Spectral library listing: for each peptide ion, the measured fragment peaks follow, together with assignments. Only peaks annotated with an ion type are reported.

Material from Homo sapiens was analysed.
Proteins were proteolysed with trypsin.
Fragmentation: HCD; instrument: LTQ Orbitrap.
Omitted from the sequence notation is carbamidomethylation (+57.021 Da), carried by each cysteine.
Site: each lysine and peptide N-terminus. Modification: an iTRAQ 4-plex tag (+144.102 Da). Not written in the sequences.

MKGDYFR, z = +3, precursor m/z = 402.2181
120.08 : 331 = imm F
136.08 : 228 = imm Y
145.11 : 250 = tag ion
158.09 : 118 = y(1)-NH3
175.12 : 181 = y(1)
303.19 : 55 = b(3)^2
360.70 : 999 = b(4)^2
442.23 : 60 = b(5)^2
445.25 : 186 = int(KGD)
465.25 : 249 = y(6)^2
468.22 : 44 = y(3)-NH3
485.25 : 616 = y(3)
657.30 : 129 = y(5)
720.40 : 56 = b(4)
Posterior probability: 99%